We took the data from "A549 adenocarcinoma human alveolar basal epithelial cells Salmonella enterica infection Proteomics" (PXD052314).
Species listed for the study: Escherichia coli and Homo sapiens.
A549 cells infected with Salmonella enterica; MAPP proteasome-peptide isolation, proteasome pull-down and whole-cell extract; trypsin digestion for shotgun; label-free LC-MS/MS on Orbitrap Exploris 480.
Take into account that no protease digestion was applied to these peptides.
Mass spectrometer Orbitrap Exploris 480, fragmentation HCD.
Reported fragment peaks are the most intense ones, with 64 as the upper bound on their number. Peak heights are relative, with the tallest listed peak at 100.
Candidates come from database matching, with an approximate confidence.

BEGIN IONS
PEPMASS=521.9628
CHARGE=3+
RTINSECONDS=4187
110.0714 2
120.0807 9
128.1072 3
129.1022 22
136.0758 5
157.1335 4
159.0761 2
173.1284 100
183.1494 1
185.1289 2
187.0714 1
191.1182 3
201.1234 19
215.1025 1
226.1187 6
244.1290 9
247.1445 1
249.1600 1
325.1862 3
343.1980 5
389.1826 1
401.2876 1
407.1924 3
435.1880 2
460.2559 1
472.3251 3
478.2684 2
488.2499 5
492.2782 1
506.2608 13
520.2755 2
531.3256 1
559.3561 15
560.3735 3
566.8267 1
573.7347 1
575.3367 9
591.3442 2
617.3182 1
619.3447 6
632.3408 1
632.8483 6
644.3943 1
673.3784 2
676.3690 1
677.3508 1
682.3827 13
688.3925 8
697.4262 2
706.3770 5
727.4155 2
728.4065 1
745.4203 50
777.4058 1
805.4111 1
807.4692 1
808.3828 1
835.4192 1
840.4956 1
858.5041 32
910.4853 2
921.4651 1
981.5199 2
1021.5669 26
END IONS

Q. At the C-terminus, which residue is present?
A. L/I (leucine or isoleucine).

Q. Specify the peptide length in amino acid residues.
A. 14 residues.

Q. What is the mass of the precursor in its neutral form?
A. Applying (m/z − 1.00728) × 3 yields 1562.867 Da.

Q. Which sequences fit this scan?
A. SIVDKYIGESARLI 99%

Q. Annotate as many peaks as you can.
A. 136.0758 [Imm-Y] | 159.0761 [int SA] | 173.1284 [a2] | 187.0714 [int GE] | 201.1234 [b2] | 215.1025 [int VD] | 244.1290 [int DK] | 343.1980 [int VDK] | 401.2876 [y3] | 407.1924 [int DKY] | 472.3251 [y4] | 506.2608 [int VDKY] | 520.2755 [int DKYI] | 559.3561 [y5] | 566.8267 [y10-NH3^2] | 575.3367 [y10^2] | 632.8483 [y11^2] | 673.3784 [y12-H2O^2] | 682.3827 [y12^2] | 688.3925 [y6] | 706.3770 [b6] | 727.4155 [y7-H2O] | 745.4203 [y7] | 840.4956 [y8-H2O] | 858.5041 [y8] | 1021.5669 [y9]

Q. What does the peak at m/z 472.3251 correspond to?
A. The signal at m/z 472.3251 is annotated y4: the last 4 residues (ARLI), charge 1+.

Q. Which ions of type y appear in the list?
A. y3, y4, y5, y6, y7, y8, y9, y10, y11 and y12.